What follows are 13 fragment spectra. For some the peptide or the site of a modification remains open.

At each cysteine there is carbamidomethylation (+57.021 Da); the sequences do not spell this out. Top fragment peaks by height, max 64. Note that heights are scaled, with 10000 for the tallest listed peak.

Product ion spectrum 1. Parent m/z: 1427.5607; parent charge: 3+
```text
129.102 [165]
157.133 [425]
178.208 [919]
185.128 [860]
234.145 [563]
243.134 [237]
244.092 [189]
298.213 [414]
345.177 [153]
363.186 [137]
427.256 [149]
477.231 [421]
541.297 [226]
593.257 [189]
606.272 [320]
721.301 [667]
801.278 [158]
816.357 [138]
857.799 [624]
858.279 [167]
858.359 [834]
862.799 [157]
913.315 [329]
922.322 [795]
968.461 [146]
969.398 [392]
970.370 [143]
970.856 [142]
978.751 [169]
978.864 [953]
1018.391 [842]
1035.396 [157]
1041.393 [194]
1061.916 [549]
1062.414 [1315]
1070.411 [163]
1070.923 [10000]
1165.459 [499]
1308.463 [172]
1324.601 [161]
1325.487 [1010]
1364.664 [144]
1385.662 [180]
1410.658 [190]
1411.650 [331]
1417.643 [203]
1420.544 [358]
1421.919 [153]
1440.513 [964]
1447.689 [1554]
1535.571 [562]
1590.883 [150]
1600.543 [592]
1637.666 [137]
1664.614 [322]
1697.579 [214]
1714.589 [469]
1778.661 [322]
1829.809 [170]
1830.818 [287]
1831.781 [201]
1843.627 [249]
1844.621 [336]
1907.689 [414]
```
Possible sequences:
- M[Oxidation]DDIM[Oxidation]S[Phospho]DLEKHLWM[Oxidation]HKALLENCDCFCHDENESK with an M+2 precursor	0.90
Labelled peaks: y1-H2O at 129.102, AL-CO internal at 157.133, AL internal at 185.128, y2 at 234.145, LE internal at 243.134, EN internal at 244.092, ALL internal at 298.213, y3-H2O at 345.177, y3 at 363.186, ALLE internal at 427.256, y4 at 477.231, y5 at 606.272, y6 at 721.301, y13++ at 857.799, y7 at 858.359, y14-H2O++ at 913.315, y14++ at 922.322, y15++ at 978.864, y8 at 1018.391, y16++ at 1035.396, y17-H2O++ at 1061.916, y17-NH3++ at 1062.414, y17++ at 1070.923, y9 at 1165.459, y10-NH3 at 1308.463, y10 at 1325.487, y11 at 1440.513, y12 at 1600.543, y13-NH3 at 1697.579, y13 at 1714.589, y14 at 1843.627, y14 13C at 1844.621

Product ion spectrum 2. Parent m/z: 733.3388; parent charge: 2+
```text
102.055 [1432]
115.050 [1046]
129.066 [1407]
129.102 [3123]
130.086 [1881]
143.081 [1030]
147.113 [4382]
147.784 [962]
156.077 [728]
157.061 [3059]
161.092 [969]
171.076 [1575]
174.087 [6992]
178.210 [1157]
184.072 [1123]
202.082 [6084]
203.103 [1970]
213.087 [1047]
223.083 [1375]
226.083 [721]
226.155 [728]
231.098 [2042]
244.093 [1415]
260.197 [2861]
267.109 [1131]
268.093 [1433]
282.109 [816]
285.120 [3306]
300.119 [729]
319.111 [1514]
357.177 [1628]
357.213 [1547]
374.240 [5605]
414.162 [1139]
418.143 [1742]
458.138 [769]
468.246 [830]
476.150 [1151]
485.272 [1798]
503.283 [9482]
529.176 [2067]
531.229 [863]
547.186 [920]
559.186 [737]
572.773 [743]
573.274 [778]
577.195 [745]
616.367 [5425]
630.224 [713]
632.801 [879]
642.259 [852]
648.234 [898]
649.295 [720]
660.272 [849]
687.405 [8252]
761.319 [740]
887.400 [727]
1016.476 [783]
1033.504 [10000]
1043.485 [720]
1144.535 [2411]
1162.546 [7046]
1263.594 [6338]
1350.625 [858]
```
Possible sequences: no reliable match

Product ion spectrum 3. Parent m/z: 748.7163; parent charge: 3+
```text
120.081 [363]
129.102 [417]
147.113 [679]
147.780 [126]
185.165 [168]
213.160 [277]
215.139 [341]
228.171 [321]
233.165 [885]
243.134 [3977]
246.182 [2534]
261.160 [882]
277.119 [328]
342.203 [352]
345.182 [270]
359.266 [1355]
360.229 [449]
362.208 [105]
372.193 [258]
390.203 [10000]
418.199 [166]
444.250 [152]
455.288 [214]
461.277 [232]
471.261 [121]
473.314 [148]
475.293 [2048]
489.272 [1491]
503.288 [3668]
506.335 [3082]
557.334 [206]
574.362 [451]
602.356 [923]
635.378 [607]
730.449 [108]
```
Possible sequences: no confident match

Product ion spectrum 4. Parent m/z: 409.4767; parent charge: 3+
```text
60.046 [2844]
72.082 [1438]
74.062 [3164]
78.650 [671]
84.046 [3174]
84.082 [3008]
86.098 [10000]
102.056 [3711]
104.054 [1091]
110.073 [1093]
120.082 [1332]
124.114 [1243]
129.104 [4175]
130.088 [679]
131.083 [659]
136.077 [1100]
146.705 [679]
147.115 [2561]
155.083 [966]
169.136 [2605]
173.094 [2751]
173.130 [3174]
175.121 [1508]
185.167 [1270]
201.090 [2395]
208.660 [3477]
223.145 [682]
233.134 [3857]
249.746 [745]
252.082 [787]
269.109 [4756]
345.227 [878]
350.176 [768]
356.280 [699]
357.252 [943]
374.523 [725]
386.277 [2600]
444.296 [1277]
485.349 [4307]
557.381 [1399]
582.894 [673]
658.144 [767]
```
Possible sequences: unassigned

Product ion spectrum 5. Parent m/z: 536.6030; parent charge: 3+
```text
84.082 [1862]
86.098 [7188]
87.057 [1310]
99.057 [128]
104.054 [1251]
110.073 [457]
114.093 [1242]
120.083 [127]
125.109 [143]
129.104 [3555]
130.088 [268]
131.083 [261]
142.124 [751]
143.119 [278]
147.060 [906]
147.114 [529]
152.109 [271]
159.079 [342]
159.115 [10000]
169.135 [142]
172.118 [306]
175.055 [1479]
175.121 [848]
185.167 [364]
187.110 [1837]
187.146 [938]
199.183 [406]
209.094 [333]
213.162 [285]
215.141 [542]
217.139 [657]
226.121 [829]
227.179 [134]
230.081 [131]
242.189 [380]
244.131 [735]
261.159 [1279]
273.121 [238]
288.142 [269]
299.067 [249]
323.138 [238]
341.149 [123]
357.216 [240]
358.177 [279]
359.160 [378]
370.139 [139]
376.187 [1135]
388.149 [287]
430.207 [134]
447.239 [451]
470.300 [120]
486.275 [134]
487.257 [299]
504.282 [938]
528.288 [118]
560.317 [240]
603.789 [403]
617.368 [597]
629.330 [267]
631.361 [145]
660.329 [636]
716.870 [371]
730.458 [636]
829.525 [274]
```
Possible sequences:
- KN[Deamidated]IFILS[Phospho]LLNS[Phospho]IA with an M+1 precursor	0.85
- KN[Deamidated]IFILS[Phospho]LLN[Deamidated]S[Phospho]IA	0.10
Labelled peaks, assuming the first: imm(K-NH3) at 84.082, imm(L/I) at 86.098, imm(N) at 87.057, imm(F) at 120.083, b2-H2O at 226.121, b2 at 244.131, b3 at 357.216, y3 at 370.139, N[Deamidated]IF internal at 376.187, b4-H2O at 486.275, b4-NH3 at 487.257, b4 at 504.282, b5 at 617.368, b6 at 730.458

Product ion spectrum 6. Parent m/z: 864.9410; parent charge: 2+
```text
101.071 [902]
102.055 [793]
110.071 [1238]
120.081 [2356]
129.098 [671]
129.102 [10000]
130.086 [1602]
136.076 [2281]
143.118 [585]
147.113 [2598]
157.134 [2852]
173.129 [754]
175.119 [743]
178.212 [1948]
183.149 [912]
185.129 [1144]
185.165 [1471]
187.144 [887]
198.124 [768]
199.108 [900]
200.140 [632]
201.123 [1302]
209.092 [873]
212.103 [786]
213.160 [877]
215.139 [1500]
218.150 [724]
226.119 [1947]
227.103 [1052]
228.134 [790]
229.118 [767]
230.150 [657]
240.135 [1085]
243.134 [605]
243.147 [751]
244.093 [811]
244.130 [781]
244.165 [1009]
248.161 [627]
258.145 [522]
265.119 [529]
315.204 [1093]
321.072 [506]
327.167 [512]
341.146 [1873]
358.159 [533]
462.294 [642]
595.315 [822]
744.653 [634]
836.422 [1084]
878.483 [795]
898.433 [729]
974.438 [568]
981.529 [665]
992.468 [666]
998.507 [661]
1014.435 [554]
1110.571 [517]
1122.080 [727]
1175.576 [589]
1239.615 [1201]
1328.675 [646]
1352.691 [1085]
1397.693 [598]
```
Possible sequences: unknown

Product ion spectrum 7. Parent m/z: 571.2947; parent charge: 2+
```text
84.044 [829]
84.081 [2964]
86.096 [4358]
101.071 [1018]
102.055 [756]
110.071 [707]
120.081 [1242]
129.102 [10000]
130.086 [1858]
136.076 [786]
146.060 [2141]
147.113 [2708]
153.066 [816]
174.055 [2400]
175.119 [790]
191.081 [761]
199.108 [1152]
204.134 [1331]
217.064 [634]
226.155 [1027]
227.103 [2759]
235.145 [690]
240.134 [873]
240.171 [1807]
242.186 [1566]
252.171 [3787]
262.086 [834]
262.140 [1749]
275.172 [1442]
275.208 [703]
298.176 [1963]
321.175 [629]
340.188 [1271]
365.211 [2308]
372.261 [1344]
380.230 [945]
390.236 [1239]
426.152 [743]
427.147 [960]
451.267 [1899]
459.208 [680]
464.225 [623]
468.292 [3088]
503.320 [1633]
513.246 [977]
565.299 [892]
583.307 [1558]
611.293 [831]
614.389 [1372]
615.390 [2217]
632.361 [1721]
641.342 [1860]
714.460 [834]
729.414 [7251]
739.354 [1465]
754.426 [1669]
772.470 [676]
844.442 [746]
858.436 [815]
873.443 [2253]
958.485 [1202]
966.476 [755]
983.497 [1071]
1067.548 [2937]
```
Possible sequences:
- KIET[Phospho]SLKDK	0.65
- KIETS[Phospho]LKDK	0.35
Labelled peaks, assuming the first: imm(E-H2O) at 84.044, imm(K-NH3) at 84.081, imm(L/I) at 86.096, imm(E) at 102.055, y1-H2O at 129.102, y1-NH3 at 130.086, y1 at 147.113, b2 at 242.186, y2 at 262.140, y3 at 390.236, y4 at 503.320

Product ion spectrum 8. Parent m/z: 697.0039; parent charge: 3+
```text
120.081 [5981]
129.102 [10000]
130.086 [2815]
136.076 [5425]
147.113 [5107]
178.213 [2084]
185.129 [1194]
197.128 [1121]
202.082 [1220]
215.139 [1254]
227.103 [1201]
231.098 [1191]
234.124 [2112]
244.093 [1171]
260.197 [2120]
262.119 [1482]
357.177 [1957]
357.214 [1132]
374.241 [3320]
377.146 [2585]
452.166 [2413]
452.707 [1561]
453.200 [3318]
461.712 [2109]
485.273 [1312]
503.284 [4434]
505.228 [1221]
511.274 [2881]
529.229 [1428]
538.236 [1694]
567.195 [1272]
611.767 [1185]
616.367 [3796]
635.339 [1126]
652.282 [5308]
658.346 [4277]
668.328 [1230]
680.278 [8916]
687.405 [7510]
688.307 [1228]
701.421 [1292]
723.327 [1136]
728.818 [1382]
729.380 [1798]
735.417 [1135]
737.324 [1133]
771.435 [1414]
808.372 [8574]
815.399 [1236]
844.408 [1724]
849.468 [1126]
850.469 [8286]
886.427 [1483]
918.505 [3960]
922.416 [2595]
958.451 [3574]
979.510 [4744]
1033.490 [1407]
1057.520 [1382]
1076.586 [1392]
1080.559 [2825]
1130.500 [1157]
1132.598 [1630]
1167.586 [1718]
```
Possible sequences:
- RLES[Phospho]IKN[Deamidated]STEYAIENLK	0.85
- RLES[Phospho]IKNSTEYAIENLK with an M+1 precursor	0.10
Labelled peaks, assuming the first: y1-H2O at 129.102, y1-NH3 at 130.086, imm(Y) at 136.076, y1 at 147.113, AI internal at 185.129, TE internal at 231.098, EN internal at 244.093, y2 at 260.197, IEN internal at 357.177, y3-NH3 at 357.214, y3 at 374.241, y4-H2O at 485.273, y4 at 503.284, ES[Phospho]IK internal at 538.236, b10-NH3++ at 611.767, y5 at 616.367, y6 at 687.405, b12-NH3++ at 728.818, y7 at 850.469, y16-NH3++ at 958.451, y8 at 979.510, y9 at 1080.559, y10 at 1167.586

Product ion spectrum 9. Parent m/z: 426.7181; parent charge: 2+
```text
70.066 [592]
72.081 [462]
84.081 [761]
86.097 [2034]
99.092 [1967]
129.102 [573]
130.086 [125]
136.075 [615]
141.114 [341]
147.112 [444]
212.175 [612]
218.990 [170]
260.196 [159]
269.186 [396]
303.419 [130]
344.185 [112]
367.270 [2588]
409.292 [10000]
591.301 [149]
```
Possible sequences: not identified

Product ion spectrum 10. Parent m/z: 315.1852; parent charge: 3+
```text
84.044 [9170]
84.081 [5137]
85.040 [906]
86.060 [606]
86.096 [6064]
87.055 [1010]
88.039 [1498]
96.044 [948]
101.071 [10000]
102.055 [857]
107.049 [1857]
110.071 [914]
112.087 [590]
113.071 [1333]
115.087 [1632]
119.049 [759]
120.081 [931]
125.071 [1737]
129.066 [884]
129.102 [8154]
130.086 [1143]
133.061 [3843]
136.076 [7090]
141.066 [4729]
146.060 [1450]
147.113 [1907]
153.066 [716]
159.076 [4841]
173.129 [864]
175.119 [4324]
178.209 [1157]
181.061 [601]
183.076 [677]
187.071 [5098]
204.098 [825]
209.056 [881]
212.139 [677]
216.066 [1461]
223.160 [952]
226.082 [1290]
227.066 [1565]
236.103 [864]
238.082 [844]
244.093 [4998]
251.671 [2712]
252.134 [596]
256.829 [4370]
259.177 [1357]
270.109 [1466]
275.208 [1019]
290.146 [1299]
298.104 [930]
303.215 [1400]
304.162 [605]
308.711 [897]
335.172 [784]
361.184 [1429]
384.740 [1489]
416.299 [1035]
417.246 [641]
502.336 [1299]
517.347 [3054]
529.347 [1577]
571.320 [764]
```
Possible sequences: no reliable match

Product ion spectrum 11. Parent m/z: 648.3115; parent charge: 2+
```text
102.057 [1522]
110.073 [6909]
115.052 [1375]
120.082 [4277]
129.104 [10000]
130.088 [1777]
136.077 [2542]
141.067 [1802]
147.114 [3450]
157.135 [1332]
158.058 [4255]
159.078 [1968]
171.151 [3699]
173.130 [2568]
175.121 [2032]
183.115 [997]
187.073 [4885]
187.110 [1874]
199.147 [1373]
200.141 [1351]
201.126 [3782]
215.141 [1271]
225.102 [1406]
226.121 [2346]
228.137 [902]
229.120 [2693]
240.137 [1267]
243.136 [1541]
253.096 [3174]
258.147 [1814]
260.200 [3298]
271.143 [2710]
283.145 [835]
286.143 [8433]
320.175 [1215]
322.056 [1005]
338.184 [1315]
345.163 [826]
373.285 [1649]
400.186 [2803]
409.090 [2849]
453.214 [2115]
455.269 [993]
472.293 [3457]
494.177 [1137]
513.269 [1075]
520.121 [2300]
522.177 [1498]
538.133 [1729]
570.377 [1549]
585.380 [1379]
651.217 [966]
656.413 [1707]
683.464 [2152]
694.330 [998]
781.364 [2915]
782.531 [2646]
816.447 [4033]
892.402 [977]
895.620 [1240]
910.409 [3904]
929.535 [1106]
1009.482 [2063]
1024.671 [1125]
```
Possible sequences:
- [Acetyl]-N[Deamidated]KNIS[Phospho]EINIK	0.95
Labelled peaks: imm(E) at 102.057, y1-H2O at 129.104, y1-NH3 at 130.088, y1 at 147.114, a2 at 258.147, y2 at 260.200, b2 at 286.143, b3 at 400.186, b4 at 513.269

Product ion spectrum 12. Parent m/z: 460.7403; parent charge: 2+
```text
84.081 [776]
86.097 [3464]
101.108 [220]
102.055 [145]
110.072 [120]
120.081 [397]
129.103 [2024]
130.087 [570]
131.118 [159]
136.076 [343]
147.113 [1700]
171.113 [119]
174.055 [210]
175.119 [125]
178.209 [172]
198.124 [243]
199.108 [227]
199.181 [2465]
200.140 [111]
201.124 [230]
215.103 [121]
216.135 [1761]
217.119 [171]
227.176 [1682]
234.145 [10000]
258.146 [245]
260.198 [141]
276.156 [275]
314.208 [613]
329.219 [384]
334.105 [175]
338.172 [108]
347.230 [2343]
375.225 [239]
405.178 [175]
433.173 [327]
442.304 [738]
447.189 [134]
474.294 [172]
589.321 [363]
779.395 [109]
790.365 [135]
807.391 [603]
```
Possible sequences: no confident match

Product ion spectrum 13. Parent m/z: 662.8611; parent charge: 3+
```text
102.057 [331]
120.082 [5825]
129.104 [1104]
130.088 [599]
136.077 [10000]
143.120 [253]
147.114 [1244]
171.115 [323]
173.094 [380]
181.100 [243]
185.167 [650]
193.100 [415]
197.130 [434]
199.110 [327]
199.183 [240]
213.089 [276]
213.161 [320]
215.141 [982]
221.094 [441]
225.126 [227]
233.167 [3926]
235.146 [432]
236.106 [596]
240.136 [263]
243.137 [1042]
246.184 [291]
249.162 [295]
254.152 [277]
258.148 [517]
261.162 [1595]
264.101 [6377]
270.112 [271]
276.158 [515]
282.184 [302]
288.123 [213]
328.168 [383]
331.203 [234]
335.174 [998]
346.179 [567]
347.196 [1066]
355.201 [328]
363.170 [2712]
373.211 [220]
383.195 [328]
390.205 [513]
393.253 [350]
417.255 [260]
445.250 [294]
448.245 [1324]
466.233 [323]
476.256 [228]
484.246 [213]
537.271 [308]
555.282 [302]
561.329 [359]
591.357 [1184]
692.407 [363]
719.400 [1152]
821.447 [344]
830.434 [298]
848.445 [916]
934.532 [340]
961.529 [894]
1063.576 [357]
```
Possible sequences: unidentified

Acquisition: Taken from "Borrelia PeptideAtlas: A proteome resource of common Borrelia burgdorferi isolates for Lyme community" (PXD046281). The origin of the sample is Borreliella burgdorferi. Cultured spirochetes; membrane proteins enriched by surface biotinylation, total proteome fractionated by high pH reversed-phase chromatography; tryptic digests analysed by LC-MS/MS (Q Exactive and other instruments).